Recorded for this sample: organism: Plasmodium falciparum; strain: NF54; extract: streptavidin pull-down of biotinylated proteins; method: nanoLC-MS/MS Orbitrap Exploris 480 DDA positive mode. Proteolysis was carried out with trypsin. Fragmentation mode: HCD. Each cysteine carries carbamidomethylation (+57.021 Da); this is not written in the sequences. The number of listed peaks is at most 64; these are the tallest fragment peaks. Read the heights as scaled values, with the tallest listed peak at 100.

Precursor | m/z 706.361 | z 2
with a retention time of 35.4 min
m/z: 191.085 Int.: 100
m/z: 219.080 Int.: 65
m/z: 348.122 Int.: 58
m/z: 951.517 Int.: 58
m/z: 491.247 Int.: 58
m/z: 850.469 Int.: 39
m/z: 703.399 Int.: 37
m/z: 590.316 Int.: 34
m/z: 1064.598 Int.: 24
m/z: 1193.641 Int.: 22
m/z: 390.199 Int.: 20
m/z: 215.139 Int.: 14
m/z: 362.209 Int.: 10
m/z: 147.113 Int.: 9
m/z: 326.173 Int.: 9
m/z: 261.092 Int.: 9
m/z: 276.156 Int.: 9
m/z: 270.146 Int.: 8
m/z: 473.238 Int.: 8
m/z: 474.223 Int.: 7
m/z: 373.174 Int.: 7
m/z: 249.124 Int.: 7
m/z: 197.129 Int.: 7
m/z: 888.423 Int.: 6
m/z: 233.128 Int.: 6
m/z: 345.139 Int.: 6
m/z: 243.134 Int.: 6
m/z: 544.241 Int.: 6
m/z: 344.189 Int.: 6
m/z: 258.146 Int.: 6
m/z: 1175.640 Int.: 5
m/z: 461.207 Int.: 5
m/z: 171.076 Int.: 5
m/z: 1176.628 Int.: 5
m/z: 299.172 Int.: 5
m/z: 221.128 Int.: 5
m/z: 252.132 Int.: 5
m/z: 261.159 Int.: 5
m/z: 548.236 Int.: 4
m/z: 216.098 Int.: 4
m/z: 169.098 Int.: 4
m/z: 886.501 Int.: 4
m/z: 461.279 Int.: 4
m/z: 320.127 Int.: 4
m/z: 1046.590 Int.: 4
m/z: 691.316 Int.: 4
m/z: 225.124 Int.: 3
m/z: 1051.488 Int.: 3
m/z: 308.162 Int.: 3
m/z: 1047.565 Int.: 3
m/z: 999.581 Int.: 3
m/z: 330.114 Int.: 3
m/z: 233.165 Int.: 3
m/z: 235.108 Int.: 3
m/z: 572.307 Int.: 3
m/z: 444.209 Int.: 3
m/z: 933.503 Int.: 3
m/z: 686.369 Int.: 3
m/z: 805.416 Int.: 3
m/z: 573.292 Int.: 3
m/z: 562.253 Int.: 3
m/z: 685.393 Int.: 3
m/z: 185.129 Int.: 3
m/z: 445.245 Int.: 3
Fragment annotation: 147.113 (y1), 276.156 (y2), 390.199 (y3), 491.247 (y4), 590.316 (y5), 703.399 (y6), 850.469 (y7), 951.517 (y8), 1064.598 (y9), 1193.641 (y10), 219.080 (b2), 348.122 (b3), 461.207 (b4), 562.253 (b5), 258.146 (y2-H2O), 373.174 (y3-NH3), 473.238 (y4-H2O), 474.223 (y4-NH3), 572.307 (y5-H2O), 573.292 (y5-NH3), 685.393 (y6-H2O), 686.369 (y6-NH3), 933.503 (y8-H2O), 1046.590 (y9-H2O), 1047.565 (y9-NH3), 1175.640 (y10-H2O), 330.114 (b3-H2O), 544.241 (b5-H2O), 691.316 (b6-H2O), 191.085 (a2), 320.127 (a3), 197.129 (int(LT-H2O)), 215.139 (int(LT)), 216.098 (int(TN)), 221.128 (int(TF-CO)), 225.124 (int(EL-H2O)), 233.165 (int(FL-CO)), 243.134 (int(EL)), 249.124 (int(TF)), 261.092 (int(ME)), 261.159 (int(FL)), 345.139 (int(TNE)), 362.209 (int(LTF)), 444.209 (int(VTNE)), 461.279 (int(TFLV))
Sequence: SMELTFLVTNEK (secure, 99%)
Modifications: none | Monoisotopic mass: 1410.7065 Da | Explained intensity: 89% | Cleavages seen: 10 of 11 | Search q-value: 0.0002 | Stretches of unproven order: S1-M2